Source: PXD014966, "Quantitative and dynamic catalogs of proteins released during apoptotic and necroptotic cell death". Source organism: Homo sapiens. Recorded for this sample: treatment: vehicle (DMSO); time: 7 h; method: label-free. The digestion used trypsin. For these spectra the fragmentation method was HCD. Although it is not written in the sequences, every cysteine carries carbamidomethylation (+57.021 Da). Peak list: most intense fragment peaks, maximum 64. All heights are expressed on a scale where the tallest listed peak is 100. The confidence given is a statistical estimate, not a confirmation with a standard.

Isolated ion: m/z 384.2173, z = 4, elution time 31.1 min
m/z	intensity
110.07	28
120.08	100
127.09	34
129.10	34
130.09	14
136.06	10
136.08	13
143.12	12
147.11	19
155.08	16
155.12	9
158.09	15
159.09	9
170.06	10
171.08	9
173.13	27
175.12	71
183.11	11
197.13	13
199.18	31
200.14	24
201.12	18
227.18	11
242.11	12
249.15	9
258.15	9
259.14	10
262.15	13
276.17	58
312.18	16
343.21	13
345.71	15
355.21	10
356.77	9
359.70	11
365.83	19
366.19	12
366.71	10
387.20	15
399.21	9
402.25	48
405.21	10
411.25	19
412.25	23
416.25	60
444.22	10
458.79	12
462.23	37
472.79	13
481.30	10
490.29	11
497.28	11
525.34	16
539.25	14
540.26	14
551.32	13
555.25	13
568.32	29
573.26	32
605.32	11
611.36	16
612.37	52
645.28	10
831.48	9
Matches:
1. LLDHRPVIQGETR (0.99)
Explained intensity: 34%
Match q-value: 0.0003
Source protein: Biogenesis of lysosome-related organelles complex 1 subunit 5 (BLOC1S5, Q8TDH9)
Taxon: Homo sapiens
Observed mass: 1532.840 Da
Ion assignments: 175.12 (y1), 276.17 (y2), 405.21 (y3), 462.23 (y4), 227.18 (b2), 366.71 (b6^2), 831.48 (b7), 416.25 (b7^2), 472.79 (b8^2), 158.09 (y1-17), 259.14 (y2-17), 387.20 (y3-18), 444.22 (y4-18), 573.26 (y5-17), 199.18 (a2), 490.29 (int(HRPV)), 110.07 (immonium H)